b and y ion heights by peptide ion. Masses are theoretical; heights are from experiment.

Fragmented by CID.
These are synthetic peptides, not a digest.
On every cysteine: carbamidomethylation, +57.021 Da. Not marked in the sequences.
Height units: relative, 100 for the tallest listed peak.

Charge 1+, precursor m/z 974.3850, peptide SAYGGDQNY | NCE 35
424.183|7 (y3), 436.183|1 (b5), 539.210|3 (y4), 551.210|8 (b6), 596.231|4 (y5), 653.253|31 (y6), 679.268|21 (b7), 793.311|37 (b8),
816.316|100 (y7)

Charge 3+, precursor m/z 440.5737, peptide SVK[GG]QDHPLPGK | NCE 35
187.108|10 (b2), 256.166|6 (y5++), 301.187|14 (y3), 324.695|4 (y6++), 382.208|5 (y7++), 405.199|4 (b6++), 414.271|1 (y4), 429.246|10 (b3),
446.238|1 (y8++), 510.267|3 (b8++), 511.324|15 (y5), 558.793|6 (b9++), 567.307|100 (y9++), 587.304|5 (b10++), 616.841|2 (y10++), 648.383|2 (y6),
672.331|1 (b5), 763.410|1 (y7), 809.390|1 (b6)

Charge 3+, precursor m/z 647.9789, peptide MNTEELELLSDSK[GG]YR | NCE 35
246.091|16 (b2), 334.180|10 (y4++), 338.182|27 (y2), 347.138|5 (b3), 391.693|5 (y5++), 435.209|22 (y6++), 476.181|3 (b4), 491.751|22 (y7++),
548.293|14 (y8++), 580.320|17 (y3), 605.224|7 (b5), 612.815|11 (y9++), 667.352|26 (y4), 669.357|14 (y10++), 718.308|4 (b6), 733.878|35 (y11++),
782.379|32 (y5), 798.399|39 (y12++), 802.877|2 (b13++), 847.350|11 (b7), 848.923|100 (y13++), 869.411|82 (y6), 884.409|2 (b14++), 905.945|56 (y14++),
960.434|16 (b8), 982.495|13 (y7), 1073.518|5 (b9), 1095.579|3 (y8), 1160.550|1 (b10), 1224.622|2 (y9)

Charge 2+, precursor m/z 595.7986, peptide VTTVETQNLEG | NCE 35
205.082|7 (y2), 302.171|2 (b3), 318.166|4 (y3), 401.239|13 (b4), 432.209|20 (y4), 530.282|100 (b5), 560.267|41 (y5), 631.330|22 (b6),
661.315|80 (y6), 759.388|28 (b7), 790.358|22 (y7), 873.431|15 (b8), 889.426|4 (y8), 986.515|46 (b9), 990.474|2 (y9)

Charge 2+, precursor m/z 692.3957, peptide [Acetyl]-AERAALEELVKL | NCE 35
243.098|4 (b2), 260.197|14 (y2), 359.265|4 (y3), 399.199|1 (b3), 456.725|3 (b8++), 472.349|3 (y4), 513.267|3 (b9++), 541.273|6 (b5),
571.351|3 (y10++), 601.392|6 (y5), 635.872|20 (y11++), 654.357|9 (b6), 730.435|2 (y6), 783.400|15 (b7), 843.519|2 (y7), 912.442|32 (b8),
985.593|1 (y9), 1025.526|41 (b9), 1124.595|100 (b10), 1252.690|2 (b11)

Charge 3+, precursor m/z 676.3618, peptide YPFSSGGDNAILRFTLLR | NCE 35
261.123|5 (b2), 408.192|4 (b3), 459.798|2 (y7++), 495.224|3 (b4), 582.256|2 (b5), 608.880|24 (y10++), 639.277|2 (b6), 649.403|2 (y5),
666.393|2 (y11++), 694.904|10 (y12++), 696.299|2 (b7), 723.415|35 (y13++), 766.931|49 (y14++), 810.447|92 (y15++), 811.326|20 (b8), 883.981|100 (y16++),
932.507|12 (y17++)

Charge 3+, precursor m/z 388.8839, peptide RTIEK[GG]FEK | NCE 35
129.582|13 (b2++), 147.113|22 (y1), 212.116|1 (y3++), 250.645|5 (b4++), 258.156|23 (b2), 276.155|25 (y2), 333.184|33 (y4++), 371.240|100 (b3),
397.706|1 (y5++), 423.224|66 (y3), 445.248|10 (b6++), 454.248|3 (y6++), 500.283|67 (b4), 504.772|2 (y7++), 509.769|33 (b7++), 665.362|24 (y4),
742.421|6 (b5), 794.404|5 (y5)

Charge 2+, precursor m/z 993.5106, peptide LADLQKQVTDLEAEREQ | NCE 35
300.155|6 (b3), 413.239|5 (b4), 432.220|17 (y3), 495.230|1 (y8++), 541.298|17 (b5), 561.263|8 (y4), 613.343|2 (b11++), 632.300|37 (y5),
659.318|1 (y11++), 669.393|9 (b6), 723.365|10 (y12++), 761.342|28 (y6), 787.394|5 (y13++), 797.452|18 (b7), 843.936|60 (y14++), 855.955|22 (b15++),
874.427|100 (y7), 896.520|26 (b8), 901.450|23 (y15++), 920.476|39 (b16++), 936.969|5 (y16++), 1090.501|79 (y9), 1112.595|44 (b10), 1189.570|61 (y10),
1225.679|8 (b11), 1317.628|64 (y11), 1354.721|16 (b12), 1425.758|5 (b13), 1445.723|37 (y12), 1554.801|10 (b14), 1573.782|7 (y13)

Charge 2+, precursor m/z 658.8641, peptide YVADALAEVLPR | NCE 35
263.139|14 (b2), 272.172|78 (y2), 334.176|4 (b3), 342.706|2 (y6++), 385.256|67 (y3), 399.248|1 (y7++), 449.203|10 (b4), 484.324|31 (y4),
492.280|6 (y9++), 520.240|17 (b5), 527.798|11 (y10++), 577.332|3 (y11++), 613.367|46 (y5), 633.324|34 (b6), 684.404|73 (y6), 704.361|26 (b7),
797.488|43 (y7), 833.404|23 (b8), 868.525|16 (y8), 932.472|66 (b9), 983.552|17 (y9), 1045.556|100 (b10), 1054.589|65 (y10), 1142.609|5 (b11)

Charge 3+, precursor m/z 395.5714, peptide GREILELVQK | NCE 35
147.113|12 (y1), 187.624|4 (y3++), 214.130|17 (b2), 228.632|5 (b4++), 244.166|33 (y4++), 275.171|14 (y2), 285.174|100 (b5++), 308.687|26 (y5++),
343.172|4 (b3), 349.695|94 (b6++), 365.229|17 (y6++), 374.240|69 (y3), 406.237|47 (b7++), 456.257|65 (b4), 486.292|1 (y8++), 487.324|73 (y4),
519.801|23 (b9++), 569.341|32 (b5), 616.366|92 (y5), 698.383|22 (b6), 729.451|4 (y6), 811.467|3 (b7)

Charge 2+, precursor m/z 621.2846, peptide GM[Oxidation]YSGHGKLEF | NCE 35
205.064|5 (b2), 295.129|2 (y2), 368.127|3 (b3), 408.213|3 (y3), 417.682|2 (b8++), 437.725|4 (y8++), 455.159|4 (b4), 474.224|12 (b9++),
512.181|2 (b5), 519.256|19 (y9++), 536.308|3 (y4), 538.745|100 (b10++), 593.329|23 (y5), 649.240|10 (b6), 706.261|3 (b7), 730.388|7 (y6),
787.410|11 (y7), 834.356|15 (b8), 874.442|10 (y8), 947.440|12 (b9), 1037.505|10 (y9), 1076.483|3 (b10)